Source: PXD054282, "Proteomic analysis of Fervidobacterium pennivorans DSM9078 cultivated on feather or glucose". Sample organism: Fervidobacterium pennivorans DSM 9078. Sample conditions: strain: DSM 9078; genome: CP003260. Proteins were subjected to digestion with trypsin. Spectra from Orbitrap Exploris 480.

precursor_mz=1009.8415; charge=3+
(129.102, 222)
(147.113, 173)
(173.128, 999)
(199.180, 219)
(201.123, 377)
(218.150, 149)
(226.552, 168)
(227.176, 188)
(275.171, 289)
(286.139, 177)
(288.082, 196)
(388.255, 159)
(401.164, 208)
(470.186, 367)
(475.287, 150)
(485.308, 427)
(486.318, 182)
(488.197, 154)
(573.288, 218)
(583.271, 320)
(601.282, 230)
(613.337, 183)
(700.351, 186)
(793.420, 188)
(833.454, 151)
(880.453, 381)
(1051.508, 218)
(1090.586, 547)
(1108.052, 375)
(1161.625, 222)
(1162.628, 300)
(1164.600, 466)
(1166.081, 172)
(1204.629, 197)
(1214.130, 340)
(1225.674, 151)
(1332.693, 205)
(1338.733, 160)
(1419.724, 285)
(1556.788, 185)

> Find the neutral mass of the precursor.
M = (m/z − 1.00728) × 3 = 3026.503 Da.

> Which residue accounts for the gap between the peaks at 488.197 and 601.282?
The residue matching the gap of 113.085 is leucine or isoleucine (L/I), residue mass 113.084.

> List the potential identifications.
SLDDGLVIIEVEGMHSGANPISGNFSLGAK
Assignment confidence: confident

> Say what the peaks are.
173.128: a2+; 1090.586: y11+; 880.453: y9+; 201.123: b2+; 1108.052: y22++; 470.186: b5-H2O+; 1214.130: y24++; 583.271: b6-H2O+; 275.171: y3+; 1419.724: y15+; 601.282: b6+; 129.102: y1-H2O+; 199.180: int. II-CO; 573.288: a6+; 1051.508: y21++; 401.164: int. LDDG; 1332.693: y14+; 1204.629: y12+; 288.082: int. DDG; 793.420: y8+; 227.176: int. II; 700.351: b7+; 1556.788: y16+; 286.139: int. DGL; 147.113: y1+; 388.255: y4+; 488.197: b5+; 475.287: y5+; 218.150: y2+

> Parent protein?
Zn-dependent protease-like protein (Ferpe_1908, H9UEL4), residues 348 to 377.

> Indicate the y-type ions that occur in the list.
y1, y2, y3, y4, y5, y8, y9, y11, y12, y14, y15, y16, y21, y22 and y24.